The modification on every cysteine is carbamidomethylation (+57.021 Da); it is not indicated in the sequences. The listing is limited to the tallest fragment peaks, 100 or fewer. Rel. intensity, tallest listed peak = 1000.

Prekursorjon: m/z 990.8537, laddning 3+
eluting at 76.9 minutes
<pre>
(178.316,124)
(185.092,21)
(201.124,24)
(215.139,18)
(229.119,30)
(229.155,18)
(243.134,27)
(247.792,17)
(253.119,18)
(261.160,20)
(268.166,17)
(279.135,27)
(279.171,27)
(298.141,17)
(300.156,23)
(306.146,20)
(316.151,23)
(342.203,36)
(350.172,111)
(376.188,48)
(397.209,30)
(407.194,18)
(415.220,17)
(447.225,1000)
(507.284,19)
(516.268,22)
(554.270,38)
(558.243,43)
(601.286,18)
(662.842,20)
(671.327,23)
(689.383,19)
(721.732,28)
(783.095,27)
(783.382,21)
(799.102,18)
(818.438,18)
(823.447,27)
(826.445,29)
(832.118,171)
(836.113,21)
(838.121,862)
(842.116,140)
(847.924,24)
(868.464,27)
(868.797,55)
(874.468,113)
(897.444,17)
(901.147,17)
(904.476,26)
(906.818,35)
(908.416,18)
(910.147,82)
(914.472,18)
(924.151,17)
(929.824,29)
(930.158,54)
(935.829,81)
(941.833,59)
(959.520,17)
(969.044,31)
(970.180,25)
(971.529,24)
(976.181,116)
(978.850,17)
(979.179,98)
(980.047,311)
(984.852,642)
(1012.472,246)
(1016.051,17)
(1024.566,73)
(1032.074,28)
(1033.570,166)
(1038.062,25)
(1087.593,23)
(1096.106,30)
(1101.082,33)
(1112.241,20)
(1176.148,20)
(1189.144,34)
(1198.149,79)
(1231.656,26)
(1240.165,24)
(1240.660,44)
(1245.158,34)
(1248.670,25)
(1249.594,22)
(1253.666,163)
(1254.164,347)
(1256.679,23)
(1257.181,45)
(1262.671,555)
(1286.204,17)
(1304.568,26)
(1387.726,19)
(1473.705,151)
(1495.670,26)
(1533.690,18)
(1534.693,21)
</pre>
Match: IETDPANRDRRTPITVVKQGFEPPSF (90%)
Modified residues: none
Elemental formula: C131H208N38O41
Mass error: +1.1 ppm
Matched intensity: 52%
Backbone bonds with an ion: 12 of 25
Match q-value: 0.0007
Neutral mass: 2969.539 Da
Residues whose order the peaks leave open: I1-E2, T3-D4, P5-R8, T12-I14, T15-K18, G20-F21, S25-F26
Peak assignments:
185.092,int PS
201.124,int TV
215.139,a2
243.134,b2
253.119,y2
350.172,y3
447.225,y4
554.270,int PANRD
662.842,b11^2
818.438,b14^2
897.444,b8
908.416,y8
910.147,y24^3
959.520,b17-NH3^2
971.529,y17-NH3^2
980.047,y17^2
984.852,precursor-H2O^3
1012.472,b9
1032.074,b18^2
1087.593,b19-NH3^2
1096.106,b19^2
1189.144,b21-H2O^2
1198.149,b21^2
1253.666,b22-H2O^2
1254.164,b22-NH3^2
1256.679,y22^2
1257.181,y22^2 13C
1262.671,b22^2

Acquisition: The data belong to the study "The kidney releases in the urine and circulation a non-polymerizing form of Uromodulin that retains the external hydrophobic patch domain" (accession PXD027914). Sample organism: Homo sapiens. Sample conditions: method: Orbitrap Fusion Lumos, chymotrypsin digest, EThcD. For digestion, chymotrypsin was used. The method of fragmentation was HCD.